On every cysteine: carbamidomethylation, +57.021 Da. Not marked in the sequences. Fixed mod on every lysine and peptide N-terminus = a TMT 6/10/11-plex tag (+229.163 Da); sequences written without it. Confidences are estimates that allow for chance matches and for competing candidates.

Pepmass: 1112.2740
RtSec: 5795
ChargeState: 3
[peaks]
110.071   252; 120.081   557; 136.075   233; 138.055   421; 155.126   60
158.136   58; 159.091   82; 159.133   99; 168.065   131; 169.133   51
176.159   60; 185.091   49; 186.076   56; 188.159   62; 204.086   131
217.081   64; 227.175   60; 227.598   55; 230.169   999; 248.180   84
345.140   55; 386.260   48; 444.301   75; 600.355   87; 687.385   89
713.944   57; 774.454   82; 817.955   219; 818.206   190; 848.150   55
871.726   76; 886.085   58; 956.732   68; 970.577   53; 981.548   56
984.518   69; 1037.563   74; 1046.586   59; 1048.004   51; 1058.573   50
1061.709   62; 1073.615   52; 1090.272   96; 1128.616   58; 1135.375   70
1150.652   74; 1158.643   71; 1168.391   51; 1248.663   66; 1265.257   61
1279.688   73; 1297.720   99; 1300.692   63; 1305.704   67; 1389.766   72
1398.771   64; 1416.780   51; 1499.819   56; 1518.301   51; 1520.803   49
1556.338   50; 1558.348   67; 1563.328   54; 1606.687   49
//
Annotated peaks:
1150.65: y(7)+
1297.72: y(8)+ +F
1398.77: y(9)+ +T
1499.82: y(10)+ +T
444.30: b(2)+ +TL
970.58: b(7)+
1158.64: b(9)+ +MG
1305.70: b(10)+ +F
120.08: F immonium
136.08: Y immonium
159.09: W immonium
230.17: tag ion
Best candidate: TLPTNTLMGFGAFAALTTFWYATRPK - probable
Mods: only the fixed ones
Formula: C152[13C]8H242N34[15N]2O39S
Monoisotopic mass: 3333.7990 Da
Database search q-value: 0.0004
Organism: Mus musculus
Neutral mass: 3333.800 Da
Residues whose order the peaks leave open: T1-L2, P3-L7, M8-G9, G11-L16, W20-K26

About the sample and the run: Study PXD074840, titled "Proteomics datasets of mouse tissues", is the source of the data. The sample originates from Mus musculus. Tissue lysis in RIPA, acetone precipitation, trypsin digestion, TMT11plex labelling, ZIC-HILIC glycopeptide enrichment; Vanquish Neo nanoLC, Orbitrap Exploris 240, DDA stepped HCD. The sample: strain: C57BL/6N; sex: male and female mixed in TMT set. The peptides come from proteins digested with trypsin. Instrument: Orbitrap Exploris 240, HCD.